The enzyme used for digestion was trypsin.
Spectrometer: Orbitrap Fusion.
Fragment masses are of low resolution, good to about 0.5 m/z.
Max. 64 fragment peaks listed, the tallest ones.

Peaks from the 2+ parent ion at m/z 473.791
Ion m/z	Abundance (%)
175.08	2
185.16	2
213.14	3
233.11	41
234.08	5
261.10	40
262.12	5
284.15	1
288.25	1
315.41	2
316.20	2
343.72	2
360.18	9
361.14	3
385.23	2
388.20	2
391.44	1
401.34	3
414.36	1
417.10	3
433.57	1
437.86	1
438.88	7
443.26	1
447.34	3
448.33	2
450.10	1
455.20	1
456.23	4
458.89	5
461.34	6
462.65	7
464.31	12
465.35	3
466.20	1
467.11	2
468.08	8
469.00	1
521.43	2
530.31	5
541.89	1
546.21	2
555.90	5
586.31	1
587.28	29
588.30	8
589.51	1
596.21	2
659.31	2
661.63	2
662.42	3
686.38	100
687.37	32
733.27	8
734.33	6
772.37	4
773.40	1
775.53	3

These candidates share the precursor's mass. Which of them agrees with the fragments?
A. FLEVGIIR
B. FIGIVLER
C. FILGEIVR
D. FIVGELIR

Candidate D. Looking at matched b and y ions, we get 9 for A, 8 for B, 5 for C and 13 for D.

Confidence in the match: 99%
Fragment assignments: y6 at 686.38, a2 at 233.11, b2 at 261.10, y6 13C at 687.37, y5 at 587.28, b3 at 360.18, y5 13C at 588.30, y4 at 530.31, b7 at 772.37, y3 at 401.34, b3 13C at 361.14, b4 at 417.10, y6^2 at 343.72, b6 at 659.31, b7 13C at 773.40